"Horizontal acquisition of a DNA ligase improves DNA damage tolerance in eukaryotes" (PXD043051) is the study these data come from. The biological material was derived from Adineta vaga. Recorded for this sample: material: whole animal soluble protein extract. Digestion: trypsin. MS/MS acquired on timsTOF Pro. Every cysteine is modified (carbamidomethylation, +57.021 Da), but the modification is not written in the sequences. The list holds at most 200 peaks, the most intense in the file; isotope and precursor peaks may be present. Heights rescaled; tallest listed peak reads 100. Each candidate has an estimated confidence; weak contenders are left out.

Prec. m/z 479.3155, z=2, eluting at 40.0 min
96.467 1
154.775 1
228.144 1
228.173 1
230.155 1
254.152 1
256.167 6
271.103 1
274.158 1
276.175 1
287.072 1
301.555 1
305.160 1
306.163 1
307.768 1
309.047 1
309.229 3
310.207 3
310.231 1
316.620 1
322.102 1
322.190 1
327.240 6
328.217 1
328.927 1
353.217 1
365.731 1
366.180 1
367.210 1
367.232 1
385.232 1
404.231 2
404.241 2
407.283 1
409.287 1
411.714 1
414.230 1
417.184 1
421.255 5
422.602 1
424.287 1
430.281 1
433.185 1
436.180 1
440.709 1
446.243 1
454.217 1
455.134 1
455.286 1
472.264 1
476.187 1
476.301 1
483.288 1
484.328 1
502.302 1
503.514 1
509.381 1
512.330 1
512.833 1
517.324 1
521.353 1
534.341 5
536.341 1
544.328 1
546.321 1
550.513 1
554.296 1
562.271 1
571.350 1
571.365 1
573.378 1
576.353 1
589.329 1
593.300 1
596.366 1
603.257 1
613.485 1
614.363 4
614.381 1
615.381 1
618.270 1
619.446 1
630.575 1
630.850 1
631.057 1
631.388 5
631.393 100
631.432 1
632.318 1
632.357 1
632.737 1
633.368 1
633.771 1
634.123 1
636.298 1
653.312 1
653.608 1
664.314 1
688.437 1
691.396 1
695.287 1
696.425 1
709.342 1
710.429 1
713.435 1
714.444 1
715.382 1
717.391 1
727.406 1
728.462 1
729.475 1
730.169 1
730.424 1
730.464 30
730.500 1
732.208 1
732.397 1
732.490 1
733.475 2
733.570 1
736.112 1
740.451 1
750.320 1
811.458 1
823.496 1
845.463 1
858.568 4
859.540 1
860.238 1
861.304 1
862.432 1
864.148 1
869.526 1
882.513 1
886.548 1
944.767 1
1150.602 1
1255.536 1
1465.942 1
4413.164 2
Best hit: VKVPIVFR (high, 99%)
Modifications: none | Precursor error: -0.7 ppm | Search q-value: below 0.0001
Identified fragments: 228.173 b2, 305.160 y2-NH3, 306.163 y2-NH3 13C, 309.229 b3-H2O, 310.231 b3-H2O 13C, 322.190 y2, 327.240 b3, 365.731 y6++, 404.231 y3-NH3, 421.255 y3, 534.341 y4, 614.363 y5-NH3, 631.393 y5, 713.435 y6-NH3, 714.444 y6-NH3 13C, 730.464 y6